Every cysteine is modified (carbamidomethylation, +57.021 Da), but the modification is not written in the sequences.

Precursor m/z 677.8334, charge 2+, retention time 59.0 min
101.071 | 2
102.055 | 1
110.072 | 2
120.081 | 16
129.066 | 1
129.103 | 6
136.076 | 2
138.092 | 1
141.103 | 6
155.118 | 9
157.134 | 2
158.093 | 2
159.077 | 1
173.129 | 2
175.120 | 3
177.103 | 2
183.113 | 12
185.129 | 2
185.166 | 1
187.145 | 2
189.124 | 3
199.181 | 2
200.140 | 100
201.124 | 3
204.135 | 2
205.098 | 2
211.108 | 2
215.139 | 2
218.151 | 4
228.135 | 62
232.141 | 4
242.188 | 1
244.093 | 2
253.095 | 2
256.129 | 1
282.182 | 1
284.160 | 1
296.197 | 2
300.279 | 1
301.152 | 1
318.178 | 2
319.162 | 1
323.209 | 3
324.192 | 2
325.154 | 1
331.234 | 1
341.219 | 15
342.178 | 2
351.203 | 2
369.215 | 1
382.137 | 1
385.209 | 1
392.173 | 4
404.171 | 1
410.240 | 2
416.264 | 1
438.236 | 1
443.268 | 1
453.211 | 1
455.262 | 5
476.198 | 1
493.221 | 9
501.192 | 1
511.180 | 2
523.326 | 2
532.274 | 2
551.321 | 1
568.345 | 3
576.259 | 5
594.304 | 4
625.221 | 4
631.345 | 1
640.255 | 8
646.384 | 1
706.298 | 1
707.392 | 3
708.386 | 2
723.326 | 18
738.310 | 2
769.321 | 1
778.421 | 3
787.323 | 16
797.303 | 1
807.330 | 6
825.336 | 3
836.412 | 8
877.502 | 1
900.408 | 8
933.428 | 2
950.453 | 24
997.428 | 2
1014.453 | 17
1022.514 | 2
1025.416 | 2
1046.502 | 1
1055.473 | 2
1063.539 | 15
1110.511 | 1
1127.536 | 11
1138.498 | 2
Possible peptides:
* NIINLFM[+15.9949]TCGR: high
Formula: C57H95N17O17S2
Theoretical neutral mass: 1353.6533 Da
Intensity explained: 70%
Bond coverage: 9 of 10
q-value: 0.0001
Order not fixed by the main ion series: N1-I2
Fragment ions:
m/z 200.140: a2+
m/z 228.135: b2+
m/z 950.453: y8-CH4SO+
m/z 723.326: y6-CH4SO+
m/z 1014.453: y8+
m/z 787.323: y6+
m/z 120.081: imm F
m/z 1063.539: y9-CH4SO+
m/z 341.219: b3+
m/z 1127.536: y9+
m/z 493.221: y4+
m/z 640.255: y5+
m/z 900.408: y7+
m/z 836.412: y7-CH4SO+
m/z 576.259: y5-CH4SO+
m/z 455.262: b4+
m/z 392.173: y3+
m/z 232.141: y2+
m/z 175.120: y1+
m/z 323.209: b3-H2O+
m/z 568.345: b5+
m/z 211.108: b2-NH3+
m/z 324.192: b3-NH3+
m/z 997.428: y8-NH3+
m/z 158.093: y1-NH3+
m/z 438.236: b4-NH3+
m/z 1110.511: y9-NH3+
m/z 476.198: y4-NH3+
m/z 551.321: b5-NH3+

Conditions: The study sought Arabidopsis apoplastic proteases that cleave bacterial flagellin at the C-terminus of the flg22 epitope. Proteins secreted into submerged culture medium were separated by native two-dimensional electrophoresis, active gel pieces were found with a fluorescence-quenching substrate and identified by in-gel digestion proteomics. Flagellin digests made with medium from wild-type and subtilase mutant plants were compared, and the leaf apoplast proteome was compared with the submerged culture medium proteome. Sample conditions: organism: Arabidopsis thaliana; strain: Columbia; material: submerged culture medium; genotype: wild type; medium: B5 liquid medium with 1% sucrose; extract: Lys-C/trypsin digest. Digestion of the proteins employed trypsin. Instrument: Q Exactive (fragmentation by HCD).